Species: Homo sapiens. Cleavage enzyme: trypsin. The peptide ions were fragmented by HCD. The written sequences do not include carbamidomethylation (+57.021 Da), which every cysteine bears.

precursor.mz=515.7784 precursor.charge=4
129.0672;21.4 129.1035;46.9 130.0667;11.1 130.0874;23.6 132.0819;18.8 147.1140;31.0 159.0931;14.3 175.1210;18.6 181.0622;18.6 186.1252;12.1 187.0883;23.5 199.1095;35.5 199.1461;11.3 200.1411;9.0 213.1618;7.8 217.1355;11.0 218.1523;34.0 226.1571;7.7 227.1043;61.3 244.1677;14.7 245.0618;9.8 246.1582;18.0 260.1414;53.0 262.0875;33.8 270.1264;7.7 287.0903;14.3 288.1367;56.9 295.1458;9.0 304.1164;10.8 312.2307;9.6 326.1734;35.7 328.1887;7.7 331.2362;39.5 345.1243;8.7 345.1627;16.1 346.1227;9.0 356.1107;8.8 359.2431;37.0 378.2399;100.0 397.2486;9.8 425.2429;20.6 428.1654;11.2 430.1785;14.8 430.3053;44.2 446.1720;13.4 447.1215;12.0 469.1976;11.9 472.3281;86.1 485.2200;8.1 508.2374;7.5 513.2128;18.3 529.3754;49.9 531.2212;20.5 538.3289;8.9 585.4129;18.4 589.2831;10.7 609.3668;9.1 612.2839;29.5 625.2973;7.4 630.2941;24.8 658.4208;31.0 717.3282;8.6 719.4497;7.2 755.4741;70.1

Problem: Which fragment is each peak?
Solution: int. GA 129.0672 | y1-H2O 129.1035 | y1-NH3 130.0874 | y1 147.1140 | immonium W 159.0931 | int. PE-CO 199.1095 | int. VV 199.1461 | y2-H2O 200.1411 | int. VI 213.1618 | y2 218.1523 | int. PE 227.1043 | a2 260.1414 | int. NM[Oxidation] 262.0875 | b2-H2O 270.1264 | b2 288.1367 | int. VVL 312.2307 | int. VPE 326.1734 | int. DVI 328.1887 | y3 331.2362 | b3 345.1627 | y7++ 378.2399 | int. VPEV 425.2429 | int. WGAD 430.1785 | y4 430.3053 | b5-H2O 513.2128 | y5 529.3754 | b5 531.2212 | int. PEVVL 538.3289 | int. PEVVLA 609.3668 | b6-H2O 612.2839 | b6 630.2941 | y6 658.4208 | y7 755.4741

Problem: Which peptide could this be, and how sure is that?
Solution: TWGADVINM[Oxidation]TTVPEVVLAK [very high]